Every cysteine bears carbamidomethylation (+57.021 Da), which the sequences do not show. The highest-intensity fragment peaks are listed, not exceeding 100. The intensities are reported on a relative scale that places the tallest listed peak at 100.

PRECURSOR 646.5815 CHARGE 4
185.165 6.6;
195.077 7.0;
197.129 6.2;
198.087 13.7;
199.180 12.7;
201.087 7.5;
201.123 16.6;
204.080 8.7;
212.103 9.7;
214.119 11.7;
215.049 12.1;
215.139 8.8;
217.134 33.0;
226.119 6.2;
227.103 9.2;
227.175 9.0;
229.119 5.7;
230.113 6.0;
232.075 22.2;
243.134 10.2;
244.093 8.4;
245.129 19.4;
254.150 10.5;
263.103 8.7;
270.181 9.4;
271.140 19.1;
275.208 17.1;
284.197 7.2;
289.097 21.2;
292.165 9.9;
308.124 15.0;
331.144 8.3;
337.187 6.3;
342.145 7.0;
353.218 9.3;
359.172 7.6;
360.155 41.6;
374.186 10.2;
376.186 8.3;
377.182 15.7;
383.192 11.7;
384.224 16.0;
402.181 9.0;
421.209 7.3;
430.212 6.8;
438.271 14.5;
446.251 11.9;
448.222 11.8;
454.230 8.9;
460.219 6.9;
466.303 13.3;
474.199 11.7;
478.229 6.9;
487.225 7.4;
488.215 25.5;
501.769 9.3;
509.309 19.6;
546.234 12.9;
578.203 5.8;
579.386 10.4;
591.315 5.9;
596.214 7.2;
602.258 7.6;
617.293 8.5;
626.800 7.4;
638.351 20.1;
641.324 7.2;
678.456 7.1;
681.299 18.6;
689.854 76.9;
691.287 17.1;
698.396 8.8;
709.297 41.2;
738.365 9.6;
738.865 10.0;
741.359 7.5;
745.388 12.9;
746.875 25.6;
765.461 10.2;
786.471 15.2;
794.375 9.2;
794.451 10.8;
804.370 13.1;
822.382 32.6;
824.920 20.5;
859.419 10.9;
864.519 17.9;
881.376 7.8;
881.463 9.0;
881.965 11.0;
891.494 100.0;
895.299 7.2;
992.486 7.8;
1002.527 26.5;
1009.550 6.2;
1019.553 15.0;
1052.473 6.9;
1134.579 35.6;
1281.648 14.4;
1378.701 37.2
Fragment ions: 275.208 [y2 +KK], 438.271 [y3 +Y], 509.309 [y4 +A], 638.351 [y5 +E], 891.494 [y8 +PGV], 446.251 [y8^2], 1019.553 [y9 +Q], 1134.579 [y10 +D], 1281.648 [y11 +F], 641.324 [y11^2], 1378.701 [y12 +P], 689.854 [y12^2], 746.875 [y13^2 +N], 824.920 [y15^2 +GV], 881.463 [y16^2 +L], 232.075 [b2 +AC], 289.097 [b3 +G], 402.181 [b4 +I], 546.234 [b6 +SG], 709.297 [b7 +Y], 822.382 [b8 +L], 992.486 [b10 +LG], 1002.527 [y9-NH3], 501.769 [y9-NH3^2], 738.365 [y13-NH3^2], 691.287 [b7-H2O], 804.370 [b8-H2O], 204.080 [a2], 374.186 [a4], 681.299 [a7], 199.180 [internal LL-CO], 201.087 [internal EA], 201.123 [internal IS], 212.103 [internal NP], 214.119 [internal VN], 217.134 [internal PF-CO], 226.119 [internal QP], 227.175 [internal LL], 229.119 [internal VE], 244.093 [internal DQ], 245.129 [internal PF], 254.150 [internal PGV], 263.103 [internal FD], 270.181 [internal LGV], 271.140 [internal GVN], 284.197 [internal LLG], 292.165 [internal YK], 308.124 [internal SGY], 331.144 [internal CGI], 359.172 [internal NPF], 360.155 [internal PFD], 383.192 [internal PGVE], 384.224 [internal LGVN], 421.209 [internal ISGY], 454.230 [internal PGVEA], 474.199 [internal NPFD], 488.215 [internal PFDQ], 617.293 [internal PGVEAY], 738.865 [y13-NH3^2 isotope], 881.965 [y16^2 isotope]
Match: ACGISGYLLGVNPFDQPGVEAYKK (99%)
Precursor mass error: +5.0 ppm
Explained intensity: 75%
Cleavages seen: 18 of 23
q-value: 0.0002

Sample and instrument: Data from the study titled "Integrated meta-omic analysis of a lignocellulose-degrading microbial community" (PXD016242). Digest: trypsin. How were the spectra acquired? On Q Exactive, using HCD.